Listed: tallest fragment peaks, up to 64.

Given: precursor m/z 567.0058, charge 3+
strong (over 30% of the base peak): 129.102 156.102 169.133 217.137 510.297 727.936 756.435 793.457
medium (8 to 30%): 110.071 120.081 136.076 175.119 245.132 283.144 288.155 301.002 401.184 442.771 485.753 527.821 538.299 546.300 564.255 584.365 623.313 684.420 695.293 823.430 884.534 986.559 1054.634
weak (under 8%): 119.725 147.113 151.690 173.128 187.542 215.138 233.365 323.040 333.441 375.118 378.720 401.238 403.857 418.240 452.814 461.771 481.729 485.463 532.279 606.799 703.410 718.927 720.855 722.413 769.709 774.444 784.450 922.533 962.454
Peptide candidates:
  IMSK[Lactyl]LGLKPIQGVSR, 90%
Modified residues: lactylation on K4 | Monoisotopic mass: 1697.9862 Da | Intensity explained: 48% | Measured neutral mass: 1697.996 Da
Peak labels: 175.12 [y1]; 217.14 [a2]; 245.13 [b2]; 288.16 [int(SK[Lactyl])]; 378.72 [y7++]; 401.24 [int(SK[Lactyl]L)]; 418.24 [y4]; 442.77 [y8++]; 527.82 [y10++]; 532.28 [b4]; 546.30 [y5]; 584.37 [y11++]; 684.42 [y12++]; 718.93 [y13-H2O++]; 727.94 [y13++]; 756.44 [y7]; 784.45 [y14-H2O++]; 793.46 [y14++]; 884.53 [y8]; 1054.63 [y10]

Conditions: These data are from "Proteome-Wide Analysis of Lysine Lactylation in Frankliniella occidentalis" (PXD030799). Species: Frankliniella sp. BIOUG14947-G11. Whole thrips ground in liquid nitrogen, urea lysis, TCA precipitation, trypsin digestion, anti-L-lactyllysine antibody immunoaffinity enrichment; nanoLC reversed-phase C18, 60 min gradient, Orbitrap data-dependent MS/MS (HCD). Recorded for this sample: material: whole insect; extract: anti-lactyllysine immunoaffinity enrichment. Proteolytic enzyme: trypsin. Instrument: Q Exactive HF; fragmentation: HCD.